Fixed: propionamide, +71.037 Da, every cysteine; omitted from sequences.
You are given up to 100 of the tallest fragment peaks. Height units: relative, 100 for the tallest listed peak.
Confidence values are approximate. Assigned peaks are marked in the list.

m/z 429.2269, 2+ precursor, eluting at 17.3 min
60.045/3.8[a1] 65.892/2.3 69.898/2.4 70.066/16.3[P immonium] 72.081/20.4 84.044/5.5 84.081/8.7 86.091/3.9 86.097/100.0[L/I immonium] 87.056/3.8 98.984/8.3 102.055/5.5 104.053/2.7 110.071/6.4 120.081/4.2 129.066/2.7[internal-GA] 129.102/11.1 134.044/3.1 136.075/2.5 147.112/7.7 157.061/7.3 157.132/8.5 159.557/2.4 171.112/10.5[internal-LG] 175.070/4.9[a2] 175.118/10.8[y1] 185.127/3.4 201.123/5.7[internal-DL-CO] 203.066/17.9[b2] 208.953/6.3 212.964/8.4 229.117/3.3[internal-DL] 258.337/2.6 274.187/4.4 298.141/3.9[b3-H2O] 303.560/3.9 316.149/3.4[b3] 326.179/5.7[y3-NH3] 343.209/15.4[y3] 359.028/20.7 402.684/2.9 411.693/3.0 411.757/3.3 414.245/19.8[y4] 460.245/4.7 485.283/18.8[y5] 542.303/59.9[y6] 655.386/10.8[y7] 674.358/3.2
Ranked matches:
1) SDLGAAPAR: 0.99
Mods: none | Calculated monoisotopic mass: 856.4403 Da | Precursor error: -1.2 ppm | Matched intensity: 63% | Species: Bos taurus | Precursor neutral mass: 856.439 Da

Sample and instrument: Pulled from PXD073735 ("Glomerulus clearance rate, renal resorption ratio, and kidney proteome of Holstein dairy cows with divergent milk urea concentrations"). Sample source (organism): Bos taurus. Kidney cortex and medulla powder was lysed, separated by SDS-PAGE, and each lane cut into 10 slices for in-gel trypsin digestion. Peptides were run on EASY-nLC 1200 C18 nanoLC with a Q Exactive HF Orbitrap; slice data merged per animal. Sample details: strain: German Holstein; material: kidney cortex and medulla; medium: total mixed ration, 15% crude protein. Proteins were cut into peptides with trypsin. Recorded on Q Exactive HF.